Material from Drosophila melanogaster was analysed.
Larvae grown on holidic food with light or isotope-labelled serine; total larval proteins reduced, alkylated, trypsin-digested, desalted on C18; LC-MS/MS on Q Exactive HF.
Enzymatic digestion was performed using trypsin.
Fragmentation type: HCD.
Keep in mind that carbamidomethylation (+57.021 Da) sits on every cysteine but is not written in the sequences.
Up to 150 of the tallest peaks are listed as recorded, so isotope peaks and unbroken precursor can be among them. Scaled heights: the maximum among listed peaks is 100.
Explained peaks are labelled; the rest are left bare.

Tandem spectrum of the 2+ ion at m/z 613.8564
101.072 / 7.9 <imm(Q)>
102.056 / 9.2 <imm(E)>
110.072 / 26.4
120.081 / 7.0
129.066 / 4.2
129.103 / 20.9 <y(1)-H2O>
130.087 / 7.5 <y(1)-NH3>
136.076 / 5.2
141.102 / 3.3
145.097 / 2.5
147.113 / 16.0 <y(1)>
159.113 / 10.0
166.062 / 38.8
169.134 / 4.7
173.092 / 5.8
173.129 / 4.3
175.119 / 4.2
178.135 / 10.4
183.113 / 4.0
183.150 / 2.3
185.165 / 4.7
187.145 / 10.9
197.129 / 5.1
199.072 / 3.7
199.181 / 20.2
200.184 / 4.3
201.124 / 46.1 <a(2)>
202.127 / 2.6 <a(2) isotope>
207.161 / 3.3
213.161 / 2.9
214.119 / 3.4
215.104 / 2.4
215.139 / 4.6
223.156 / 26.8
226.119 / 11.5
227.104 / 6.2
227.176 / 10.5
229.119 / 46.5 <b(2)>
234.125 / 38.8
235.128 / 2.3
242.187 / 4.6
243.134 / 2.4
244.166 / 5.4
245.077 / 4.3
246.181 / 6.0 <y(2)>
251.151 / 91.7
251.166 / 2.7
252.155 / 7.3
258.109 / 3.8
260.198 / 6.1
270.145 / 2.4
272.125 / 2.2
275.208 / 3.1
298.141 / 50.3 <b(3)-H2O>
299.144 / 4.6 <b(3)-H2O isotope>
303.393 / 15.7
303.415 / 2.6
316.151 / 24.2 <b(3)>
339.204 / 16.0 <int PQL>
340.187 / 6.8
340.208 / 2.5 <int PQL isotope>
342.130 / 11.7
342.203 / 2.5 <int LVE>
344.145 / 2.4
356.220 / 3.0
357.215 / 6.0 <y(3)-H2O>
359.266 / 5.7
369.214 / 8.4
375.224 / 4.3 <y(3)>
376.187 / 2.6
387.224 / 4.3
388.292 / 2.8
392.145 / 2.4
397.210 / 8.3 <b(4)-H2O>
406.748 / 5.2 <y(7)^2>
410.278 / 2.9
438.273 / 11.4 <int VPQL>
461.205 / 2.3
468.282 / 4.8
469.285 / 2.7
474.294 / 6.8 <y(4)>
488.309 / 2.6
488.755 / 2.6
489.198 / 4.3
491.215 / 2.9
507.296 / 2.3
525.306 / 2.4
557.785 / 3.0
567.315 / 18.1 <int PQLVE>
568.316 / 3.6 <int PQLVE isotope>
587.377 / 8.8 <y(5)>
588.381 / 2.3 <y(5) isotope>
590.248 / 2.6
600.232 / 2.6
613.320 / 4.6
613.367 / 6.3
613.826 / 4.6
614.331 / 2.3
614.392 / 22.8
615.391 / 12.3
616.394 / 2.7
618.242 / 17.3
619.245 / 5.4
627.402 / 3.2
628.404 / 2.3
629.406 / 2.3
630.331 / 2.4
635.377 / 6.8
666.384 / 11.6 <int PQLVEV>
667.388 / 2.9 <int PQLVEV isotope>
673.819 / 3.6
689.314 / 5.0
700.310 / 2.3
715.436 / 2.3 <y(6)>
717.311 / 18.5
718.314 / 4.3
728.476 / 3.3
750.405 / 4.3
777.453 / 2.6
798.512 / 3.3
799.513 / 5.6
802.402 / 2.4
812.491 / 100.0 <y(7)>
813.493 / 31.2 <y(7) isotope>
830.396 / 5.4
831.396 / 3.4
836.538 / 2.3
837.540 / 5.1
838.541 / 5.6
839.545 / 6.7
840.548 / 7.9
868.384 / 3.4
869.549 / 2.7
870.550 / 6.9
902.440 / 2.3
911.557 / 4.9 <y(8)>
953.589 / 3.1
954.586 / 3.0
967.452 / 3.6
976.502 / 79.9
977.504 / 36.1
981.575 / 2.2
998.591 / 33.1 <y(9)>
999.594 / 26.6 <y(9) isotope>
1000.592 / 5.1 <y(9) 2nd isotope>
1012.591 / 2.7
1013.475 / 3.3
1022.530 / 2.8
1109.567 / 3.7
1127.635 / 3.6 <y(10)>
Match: VESVPQLVEVK (99%)
Modifications: none
Error: +5.2 ppm
Share of listed intensity explained: 39%
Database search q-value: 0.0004
Organism: Drosophila melanogaster
Observed mass: 1225.698 Da
Probably mixed in: LHPEDFEVLK (2+), giving b(2) 251.151, y(2) 260.198, y(3) 359.266, y(4) 488.309, y(5) 635.377, y(6) 750.405, b(7) 868.384, b(8) 967.452, y(8) 976.502